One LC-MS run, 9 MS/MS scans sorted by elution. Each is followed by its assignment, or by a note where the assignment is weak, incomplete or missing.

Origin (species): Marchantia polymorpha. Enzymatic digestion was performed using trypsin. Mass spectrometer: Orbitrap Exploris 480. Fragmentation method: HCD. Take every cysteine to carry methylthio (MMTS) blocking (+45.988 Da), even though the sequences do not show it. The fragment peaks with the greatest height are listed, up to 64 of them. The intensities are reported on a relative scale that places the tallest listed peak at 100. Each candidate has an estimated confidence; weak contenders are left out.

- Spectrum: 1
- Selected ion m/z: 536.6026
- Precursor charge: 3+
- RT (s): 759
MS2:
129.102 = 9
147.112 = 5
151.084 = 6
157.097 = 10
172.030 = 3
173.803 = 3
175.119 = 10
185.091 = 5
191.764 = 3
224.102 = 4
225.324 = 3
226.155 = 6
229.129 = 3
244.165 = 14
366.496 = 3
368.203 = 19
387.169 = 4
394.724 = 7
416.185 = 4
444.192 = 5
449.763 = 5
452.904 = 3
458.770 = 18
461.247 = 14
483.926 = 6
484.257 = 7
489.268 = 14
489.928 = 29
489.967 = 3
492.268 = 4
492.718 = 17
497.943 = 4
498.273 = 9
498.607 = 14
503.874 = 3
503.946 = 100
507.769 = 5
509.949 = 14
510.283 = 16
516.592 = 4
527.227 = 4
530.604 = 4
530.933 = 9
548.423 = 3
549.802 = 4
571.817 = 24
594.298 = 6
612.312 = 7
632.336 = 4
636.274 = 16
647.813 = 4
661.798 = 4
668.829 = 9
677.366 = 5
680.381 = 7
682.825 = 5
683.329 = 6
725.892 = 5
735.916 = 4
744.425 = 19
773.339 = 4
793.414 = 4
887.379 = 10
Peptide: not identified

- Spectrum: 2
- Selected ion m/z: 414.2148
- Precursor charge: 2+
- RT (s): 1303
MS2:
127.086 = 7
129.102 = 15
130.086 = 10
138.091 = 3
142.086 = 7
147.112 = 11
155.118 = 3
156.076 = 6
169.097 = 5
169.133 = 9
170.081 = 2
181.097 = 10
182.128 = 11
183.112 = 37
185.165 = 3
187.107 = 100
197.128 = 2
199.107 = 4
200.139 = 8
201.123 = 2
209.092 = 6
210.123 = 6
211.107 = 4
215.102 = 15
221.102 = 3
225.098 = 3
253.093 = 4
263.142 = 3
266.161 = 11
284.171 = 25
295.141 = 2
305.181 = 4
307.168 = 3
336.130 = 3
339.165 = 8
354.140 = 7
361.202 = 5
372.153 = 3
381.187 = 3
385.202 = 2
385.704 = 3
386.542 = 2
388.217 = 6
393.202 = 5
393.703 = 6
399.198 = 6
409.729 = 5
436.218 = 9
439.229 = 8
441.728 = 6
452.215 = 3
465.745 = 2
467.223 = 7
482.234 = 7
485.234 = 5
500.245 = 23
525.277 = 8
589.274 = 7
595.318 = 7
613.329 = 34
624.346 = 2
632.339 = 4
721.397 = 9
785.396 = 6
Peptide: DVITDHK
Match confidence: 90%
Interpreted peaks: 129.10 -> y1-H2O | 130.09 -> y1-NH3 | 147.11 -> y1 | 187.11 -> a2 | 215.10 -> b2 | 225.10 -> DH-CO internal | 253.09 -> DH internal | 266.16 -> y2-H2O | 284.17 -> y2 | 307.17 -> y5++ | 336.13 -> TDH-H2O internal | 354.14 -> TDH internal | 381.19 -> y3-H2O | 399.20 -> y3 | 467.22 -> ITDH internal | 482.23 -> y4-H2O | 500.25 -> y4 | 595.32 -> y5-H2O | 613.33 -> y5
Probable co-eluting peptide: QVEPPVHM(+15.99)SAK/3 at m/z 413.54, with 305.18 -> y3 | 452.22 -> y4 | 589.27 -> y5 | 785.40 -> y7

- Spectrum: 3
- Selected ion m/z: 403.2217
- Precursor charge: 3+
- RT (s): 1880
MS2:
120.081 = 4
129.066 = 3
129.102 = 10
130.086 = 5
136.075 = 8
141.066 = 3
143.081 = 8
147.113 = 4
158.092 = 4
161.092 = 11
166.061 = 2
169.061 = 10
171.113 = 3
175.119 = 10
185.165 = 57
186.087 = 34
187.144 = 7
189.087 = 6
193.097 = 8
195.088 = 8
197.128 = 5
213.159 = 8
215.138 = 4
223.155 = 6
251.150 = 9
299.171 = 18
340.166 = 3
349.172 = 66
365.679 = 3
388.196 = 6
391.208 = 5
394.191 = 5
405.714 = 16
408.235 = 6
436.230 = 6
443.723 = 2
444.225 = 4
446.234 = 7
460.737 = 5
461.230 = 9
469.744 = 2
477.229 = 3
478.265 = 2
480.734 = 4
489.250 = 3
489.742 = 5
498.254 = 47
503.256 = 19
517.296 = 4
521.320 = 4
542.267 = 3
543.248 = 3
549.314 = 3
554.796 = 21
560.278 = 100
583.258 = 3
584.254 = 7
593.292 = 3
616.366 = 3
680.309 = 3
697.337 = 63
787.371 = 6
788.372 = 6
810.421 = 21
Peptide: unknown

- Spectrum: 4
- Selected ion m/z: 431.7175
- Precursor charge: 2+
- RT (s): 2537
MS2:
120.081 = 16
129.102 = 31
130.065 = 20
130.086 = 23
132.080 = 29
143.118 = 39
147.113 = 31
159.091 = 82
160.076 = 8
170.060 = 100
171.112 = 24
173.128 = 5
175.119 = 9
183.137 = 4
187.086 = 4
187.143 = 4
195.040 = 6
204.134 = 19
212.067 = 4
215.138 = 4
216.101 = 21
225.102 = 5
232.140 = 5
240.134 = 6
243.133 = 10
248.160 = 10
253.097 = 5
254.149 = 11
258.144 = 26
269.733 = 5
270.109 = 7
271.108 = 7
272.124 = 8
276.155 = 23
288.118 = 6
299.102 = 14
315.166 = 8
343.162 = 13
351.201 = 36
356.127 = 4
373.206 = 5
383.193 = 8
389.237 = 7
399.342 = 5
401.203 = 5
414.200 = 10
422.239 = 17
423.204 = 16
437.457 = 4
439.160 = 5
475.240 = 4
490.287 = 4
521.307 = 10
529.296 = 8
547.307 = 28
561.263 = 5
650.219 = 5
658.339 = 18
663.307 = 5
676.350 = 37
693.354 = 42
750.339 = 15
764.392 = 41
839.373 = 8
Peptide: WEGTLEK
Match confidence: 98%
Interpreted peaks: 129.10 -> y1-H2O | 130.09 -> y1-NH3 | 147.11 -> y1 | 159.09 -> immonium W | 258.14 -> y2-H2O | 270.11 -> EGT-H2O internal | 276.16 -> y2 | 288.12 -> EGT internal | 389.24 -> y3 | 401.20 -> EGTL internal | 423.20 -> p-NH3++ | 490.29 -> y4 | 529.30 -> y5-H2O | 547.31 -> y5 | 658.34 -> y6-H2O | 676.35 -> y6
Probable co-eluting peptide: VAGDVAFGK/2 at m/z 432.23, with 171.11 -> b2 | 204.13 -> y2 | 343.16 -> b4 | 351.20 -> y3 | 422.24 -> y4 | 521.31 -> y5 | 693.35 -> y7 | 764.39 -> y8

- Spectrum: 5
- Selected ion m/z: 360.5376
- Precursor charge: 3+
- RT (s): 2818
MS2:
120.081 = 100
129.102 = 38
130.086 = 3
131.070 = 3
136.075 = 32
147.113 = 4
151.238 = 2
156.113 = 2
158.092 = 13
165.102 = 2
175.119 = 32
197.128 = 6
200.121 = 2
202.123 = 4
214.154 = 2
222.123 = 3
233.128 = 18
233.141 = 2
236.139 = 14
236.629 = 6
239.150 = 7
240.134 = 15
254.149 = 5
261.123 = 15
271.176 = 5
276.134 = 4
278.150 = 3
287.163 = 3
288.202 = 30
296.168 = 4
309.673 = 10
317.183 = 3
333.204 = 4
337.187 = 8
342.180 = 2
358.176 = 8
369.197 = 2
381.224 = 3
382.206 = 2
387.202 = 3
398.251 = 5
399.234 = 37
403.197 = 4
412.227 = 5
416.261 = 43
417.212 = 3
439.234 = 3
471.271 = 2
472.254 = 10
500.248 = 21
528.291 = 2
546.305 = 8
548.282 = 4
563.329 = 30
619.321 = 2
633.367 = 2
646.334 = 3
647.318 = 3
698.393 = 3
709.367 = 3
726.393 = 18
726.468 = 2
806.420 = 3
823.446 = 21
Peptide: QKPYFQIR
Match confidence: 99%
Interpreted peaks: 120.08 -> b2-H2O++ | 136.08 -> immonium Y | 158.09 -> y1-NH3 | 175.12 -> y1 | 200.12 -> y3-NH3++ | 233.13 -> PY-CO internal | 239.15 -> b2-H2O | 240.13 -> b2-NH3 | 261.12 -> PY internal | 271.18 -> y2-NH3 | 276.13 -> FQ internal | 288.20 -> y2 | 337.19 -> b3-NH3 | 398.25 -> y3-H2O | 399.23 -> y3-NH3 | 412.23 -> y6++ | 416.26 -> y3 | 500.25 -> b4-NH3 | 546.31 -> y4-NH3 | 563.33 -> y4 | 646.33 -> b5-H2O | 647.32 -> b5-NH3 | 709.37 -> y5-NH3 | 726.39 -> y5 | 806.42 -> y6-NH3 | 823.45 -> y6

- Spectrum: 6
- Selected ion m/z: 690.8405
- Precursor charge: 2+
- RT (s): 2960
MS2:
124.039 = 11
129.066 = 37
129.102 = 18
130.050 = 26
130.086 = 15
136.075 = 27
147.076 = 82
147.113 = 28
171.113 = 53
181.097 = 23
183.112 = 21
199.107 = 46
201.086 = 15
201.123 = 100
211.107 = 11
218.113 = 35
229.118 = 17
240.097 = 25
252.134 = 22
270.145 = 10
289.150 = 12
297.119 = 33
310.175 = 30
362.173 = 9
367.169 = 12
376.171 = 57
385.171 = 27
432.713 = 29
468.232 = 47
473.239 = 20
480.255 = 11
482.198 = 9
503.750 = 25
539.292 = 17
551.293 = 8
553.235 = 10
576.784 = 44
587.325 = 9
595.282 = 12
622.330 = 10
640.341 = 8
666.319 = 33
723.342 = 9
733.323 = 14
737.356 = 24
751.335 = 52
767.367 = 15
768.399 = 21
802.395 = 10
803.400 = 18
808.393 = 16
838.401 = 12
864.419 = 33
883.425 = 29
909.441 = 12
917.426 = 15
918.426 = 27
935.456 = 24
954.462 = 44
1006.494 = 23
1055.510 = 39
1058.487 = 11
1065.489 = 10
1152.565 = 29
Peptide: none found

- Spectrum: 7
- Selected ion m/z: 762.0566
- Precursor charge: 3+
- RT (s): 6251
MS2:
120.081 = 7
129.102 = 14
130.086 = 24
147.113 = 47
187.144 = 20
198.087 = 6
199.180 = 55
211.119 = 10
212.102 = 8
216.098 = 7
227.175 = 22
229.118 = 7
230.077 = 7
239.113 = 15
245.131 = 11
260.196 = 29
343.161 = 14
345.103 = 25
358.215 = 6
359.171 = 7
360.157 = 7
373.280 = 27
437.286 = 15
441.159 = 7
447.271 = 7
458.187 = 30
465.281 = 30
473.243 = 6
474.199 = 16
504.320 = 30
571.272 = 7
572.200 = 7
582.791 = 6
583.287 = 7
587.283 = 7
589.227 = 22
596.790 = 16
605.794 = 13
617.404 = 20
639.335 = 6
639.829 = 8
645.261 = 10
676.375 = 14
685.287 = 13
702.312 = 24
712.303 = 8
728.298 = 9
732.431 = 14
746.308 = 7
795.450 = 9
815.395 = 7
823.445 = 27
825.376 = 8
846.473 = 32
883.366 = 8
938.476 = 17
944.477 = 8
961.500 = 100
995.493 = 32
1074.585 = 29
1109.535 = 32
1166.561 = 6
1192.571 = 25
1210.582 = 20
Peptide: unidentified

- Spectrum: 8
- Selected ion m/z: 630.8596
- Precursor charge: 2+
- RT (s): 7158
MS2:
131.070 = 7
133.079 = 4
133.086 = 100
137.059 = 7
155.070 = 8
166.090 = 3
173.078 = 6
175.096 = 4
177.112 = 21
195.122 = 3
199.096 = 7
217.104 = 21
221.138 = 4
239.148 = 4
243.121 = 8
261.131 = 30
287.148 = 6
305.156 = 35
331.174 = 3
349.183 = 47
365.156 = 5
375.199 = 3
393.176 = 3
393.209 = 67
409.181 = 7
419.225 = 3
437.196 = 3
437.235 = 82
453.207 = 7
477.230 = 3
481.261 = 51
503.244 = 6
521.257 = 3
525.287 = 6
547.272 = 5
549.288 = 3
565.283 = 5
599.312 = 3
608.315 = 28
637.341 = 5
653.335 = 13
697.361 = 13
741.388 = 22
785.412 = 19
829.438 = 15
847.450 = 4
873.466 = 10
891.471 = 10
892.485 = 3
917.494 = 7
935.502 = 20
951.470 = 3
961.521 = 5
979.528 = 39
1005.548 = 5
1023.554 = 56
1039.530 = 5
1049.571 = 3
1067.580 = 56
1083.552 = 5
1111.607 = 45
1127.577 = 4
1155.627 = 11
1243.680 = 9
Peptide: not identified

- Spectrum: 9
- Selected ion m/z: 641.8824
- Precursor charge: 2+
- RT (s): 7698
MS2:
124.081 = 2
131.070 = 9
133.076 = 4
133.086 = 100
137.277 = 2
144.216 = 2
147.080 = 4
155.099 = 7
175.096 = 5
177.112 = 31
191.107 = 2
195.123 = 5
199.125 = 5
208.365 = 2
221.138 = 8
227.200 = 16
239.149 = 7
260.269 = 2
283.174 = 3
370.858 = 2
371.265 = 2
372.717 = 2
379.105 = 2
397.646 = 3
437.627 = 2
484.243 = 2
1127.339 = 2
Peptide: no peptide assigned